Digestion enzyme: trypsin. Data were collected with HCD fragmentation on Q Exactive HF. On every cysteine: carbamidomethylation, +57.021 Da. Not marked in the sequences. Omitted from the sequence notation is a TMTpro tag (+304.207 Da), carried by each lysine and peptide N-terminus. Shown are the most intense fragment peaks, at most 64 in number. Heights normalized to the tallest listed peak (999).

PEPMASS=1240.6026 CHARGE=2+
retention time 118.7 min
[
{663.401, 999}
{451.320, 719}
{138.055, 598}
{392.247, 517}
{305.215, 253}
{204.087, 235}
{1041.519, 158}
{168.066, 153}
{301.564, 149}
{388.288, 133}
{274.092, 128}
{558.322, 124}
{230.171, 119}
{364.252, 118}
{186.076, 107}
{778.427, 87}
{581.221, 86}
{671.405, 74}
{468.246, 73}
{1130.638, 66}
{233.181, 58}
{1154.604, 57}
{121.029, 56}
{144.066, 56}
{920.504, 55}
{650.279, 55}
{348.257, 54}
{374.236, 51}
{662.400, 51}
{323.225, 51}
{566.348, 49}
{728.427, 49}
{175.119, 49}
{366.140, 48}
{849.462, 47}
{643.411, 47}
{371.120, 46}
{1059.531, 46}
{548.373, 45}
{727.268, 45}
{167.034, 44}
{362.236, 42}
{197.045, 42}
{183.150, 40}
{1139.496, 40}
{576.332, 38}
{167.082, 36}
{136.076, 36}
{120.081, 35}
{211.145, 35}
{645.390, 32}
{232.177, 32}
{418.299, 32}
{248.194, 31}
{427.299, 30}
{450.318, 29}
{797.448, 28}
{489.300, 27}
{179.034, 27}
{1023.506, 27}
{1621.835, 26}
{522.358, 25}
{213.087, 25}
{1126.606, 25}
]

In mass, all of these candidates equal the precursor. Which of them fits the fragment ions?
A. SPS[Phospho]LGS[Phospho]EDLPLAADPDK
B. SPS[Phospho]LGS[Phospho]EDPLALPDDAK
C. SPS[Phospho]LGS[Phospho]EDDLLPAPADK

A, sequence SPS[Phospho]LGS[Phospho]EDLPLAADPDK.

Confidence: 98%
Fragment annotation: internal LP-CO = 183.15 | internal LP = 211.15 | internal DP = 213.09 | intact tag = 305.22 | a1 = 364.25 | b1 = 392.25 | y1 = 451.32 | internal PLAAD = 468.25 | b2 = 489.30 | b3-H3PO4 = 558.32 | y2 = 566.35 | y3-H2O = 645.39 | y3 = 663.40 | b4-H3PO4 = 671.41 | b5-H3PO4 = 728.43 | y4 = 778.43 | y5 = 849.46 | y6 = 920.50 | y8 = 1130.64 | b8-H3PO4 = 1139.50